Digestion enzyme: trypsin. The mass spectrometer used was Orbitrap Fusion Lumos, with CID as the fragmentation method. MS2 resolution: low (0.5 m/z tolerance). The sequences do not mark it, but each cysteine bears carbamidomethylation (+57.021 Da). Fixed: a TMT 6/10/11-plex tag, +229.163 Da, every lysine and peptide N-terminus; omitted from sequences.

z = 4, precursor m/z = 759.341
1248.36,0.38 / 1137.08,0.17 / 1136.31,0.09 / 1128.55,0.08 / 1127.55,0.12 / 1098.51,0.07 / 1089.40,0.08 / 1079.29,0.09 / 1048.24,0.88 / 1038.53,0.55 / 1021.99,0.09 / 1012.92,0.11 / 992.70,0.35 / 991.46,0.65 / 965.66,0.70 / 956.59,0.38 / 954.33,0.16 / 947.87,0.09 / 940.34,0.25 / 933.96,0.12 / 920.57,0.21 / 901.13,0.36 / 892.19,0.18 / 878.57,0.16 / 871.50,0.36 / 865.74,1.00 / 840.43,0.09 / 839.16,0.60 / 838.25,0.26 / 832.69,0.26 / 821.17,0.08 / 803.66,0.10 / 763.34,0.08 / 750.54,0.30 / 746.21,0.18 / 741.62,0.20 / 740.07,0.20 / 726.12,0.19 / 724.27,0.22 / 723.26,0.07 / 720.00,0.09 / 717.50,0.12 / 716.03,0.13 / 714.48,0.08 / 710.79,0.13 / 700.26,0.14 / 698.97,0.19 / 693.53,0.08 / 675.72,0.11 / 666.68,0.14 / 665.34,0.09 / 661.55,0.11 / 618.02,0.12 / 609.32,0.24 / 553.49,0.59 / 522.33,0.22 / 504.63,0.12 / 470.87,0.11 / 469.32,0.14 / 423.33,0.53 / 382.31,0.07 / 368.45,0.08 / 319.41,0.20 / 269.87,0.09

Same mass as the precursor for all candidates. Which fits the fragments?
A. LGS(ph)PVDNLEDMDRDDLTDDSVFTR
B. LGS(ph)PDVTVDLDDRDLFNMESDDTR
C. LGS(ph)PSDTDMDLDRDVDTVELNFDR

Option A, LGS(ph)PVDNLEDMDRDDLTDDSVFTR. b and y ions matched in the spectrum: 20 for A, 4 for B and 5 for C.

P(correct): 99%
Identified fragments: {"y3": 423.33, "b3-H3PO4": 469.32, "y8 2+": 470.87, "y4": 522.33, "b8 2+": 553.49, "y5": 609.32, "b5-H3PO4": 665.34, "y6": 724.27, "b5": 763.34, "y7": 839.16, "b6": 878.57, "y15 2+": 901.13, "b14 2+": 933.96, "y8": 940.34, "y16 2+": 965.66, "b15 2+": 991.46, "y17 2+": 1021.99, "b16 2+": 1048.24, "y18 2+": 1079.29, "b17 2+": 1098.51}